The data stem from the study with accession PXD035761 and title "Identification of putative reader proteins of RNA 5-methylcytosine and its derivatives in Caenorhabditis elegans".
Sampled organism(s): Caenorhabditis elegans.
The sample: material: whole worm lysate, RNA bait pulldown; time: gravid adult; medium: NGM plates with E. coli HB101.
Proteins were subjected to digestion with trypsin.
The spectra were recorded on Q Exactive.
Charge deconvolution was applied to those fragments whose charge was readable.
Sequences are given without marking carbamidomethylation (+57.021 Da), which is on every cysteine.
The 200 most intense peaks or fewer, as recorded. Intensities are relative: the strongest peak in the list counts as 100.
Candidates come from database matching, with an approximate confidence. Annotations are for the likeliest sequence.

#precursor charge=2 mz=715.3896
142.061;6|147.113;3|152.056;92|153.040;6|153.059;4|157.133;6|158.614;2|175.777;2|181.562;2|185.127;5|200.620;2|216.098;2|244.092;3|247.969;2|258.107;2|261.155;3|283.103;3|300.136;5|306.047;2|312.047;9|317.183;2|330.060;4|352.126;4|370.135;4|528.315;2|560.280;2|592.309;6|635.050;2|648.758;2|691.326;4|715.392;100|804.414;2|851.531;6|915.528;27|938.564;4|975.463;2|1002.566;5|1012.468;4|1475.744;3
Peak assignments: 147.113 [y1], 157.133 [a2], 185.127 [b2], 528.315 [y5-CH4SO], 592.309 [y5], 851.531 [y8-CH4SO], 915.528 [y8], 938.564 [y9-CH4SO], 1002.566 [y9]
Proposed peptide: IADQSPLIVQM[Oxidation]AK [90%]
Precursor error: -0.0 ppm
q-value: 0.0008
From protein: Probable enoyl-CoA hydratase, mitochondrial (ech-6, P34559)
Location: 227-239
Organism: Caenorhabditis elegans
Observed mass: 1428.765 Da
Residues whose order the peaks leave open: I1-A2, D3-Q4, P6-I8, V9-A12